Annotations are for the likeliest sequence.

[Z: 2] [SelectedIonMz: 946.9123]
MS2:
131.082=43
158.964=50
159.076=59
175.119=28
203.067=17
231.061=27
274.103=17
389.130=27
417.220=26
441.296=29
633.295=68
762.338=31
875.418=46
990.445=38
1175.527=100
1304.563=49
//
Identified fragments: 131.082 [a2], 159.076 [b2], 175.119 [y1], 203.067 [internal-DS], 231.061 [internal-DD], 274.103 [b3], 389.130 [b4], 417.220 [y3], 633.295 [y5], 762.338 [y6], 875.418 [y7], 990.445 [y8], 1175.527 [y10], 1304.563 [y11]
Putative peptide: SADDSLEGQDLQ[Deamidated]SENQR
Est. probability: 99%
Modified residues: deamidation on Q12
Monoisotopic mass: 1891.8032 Da
Precursor mass error: +3.6 ppm
Explained intensity: 88%
Protein: Lipoprotein(a) like 2, pseudogene (Lpal2, D3ZVB6)
Species: Rattus norvegicus
Order not shown by the fragments: S1-A2, S5-L6, G8-Q9, S13-E14, N15-Q16

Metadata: Organism of origin: Rattus norvegicus. Sample details: method: nanoLC-MS/MS, data-dependent acquisition, label-free. The proteins were cleaved with trypsin.